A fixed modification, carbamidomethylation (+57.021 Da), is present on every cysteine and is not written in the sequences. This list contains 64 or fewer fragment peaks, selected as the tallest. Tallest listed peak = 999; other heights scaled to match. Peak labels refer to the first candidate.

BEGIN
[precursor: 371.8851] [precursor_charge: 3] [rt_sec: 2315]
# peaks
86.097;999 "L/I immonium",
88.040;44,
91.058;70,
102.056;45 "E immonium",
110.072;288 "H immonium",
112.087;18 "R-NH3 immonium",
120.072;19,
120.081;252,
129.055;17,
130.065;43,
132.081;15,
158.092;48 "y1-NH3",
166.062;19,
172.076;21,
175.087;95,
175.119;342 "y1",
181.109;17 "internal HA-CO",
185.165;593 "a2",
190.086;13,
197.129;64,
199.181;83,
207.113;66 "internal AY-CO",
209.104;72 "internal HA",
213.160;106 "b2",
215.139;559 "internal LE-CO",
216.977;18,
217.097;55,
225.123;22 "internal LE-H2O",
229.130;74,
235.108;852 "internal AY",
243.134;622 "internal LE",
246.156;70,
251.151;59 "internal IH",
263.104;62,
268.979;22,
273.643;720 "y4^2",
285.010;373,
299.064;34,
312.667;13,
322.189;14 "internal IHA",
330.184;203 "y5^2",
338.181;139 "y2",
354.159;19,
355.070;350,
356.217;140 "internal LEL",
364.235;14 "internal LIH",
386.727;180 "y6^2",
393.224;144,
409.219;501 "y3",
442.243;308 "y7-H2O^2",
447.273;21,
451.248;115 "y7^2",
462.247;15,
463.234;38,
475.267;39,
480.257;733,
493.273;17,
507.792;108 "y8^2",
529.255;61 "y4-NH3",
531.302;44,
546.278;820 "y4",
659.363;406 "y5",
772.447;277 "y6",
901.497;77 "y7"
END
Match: VLELIHAYR (confidence 99%)
Share of listed intensity explained: 75%
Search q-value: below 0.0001
Measured neutral mass: 1112.633 Da

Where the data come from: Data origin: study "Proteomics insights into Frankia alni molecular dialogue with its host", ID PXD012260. In terms of species, the sample is from Frankia alni ACN14a. Sample conditions: strain: ACN14a. Cleavage enzyme: trypsin. The data come from Q Exactive.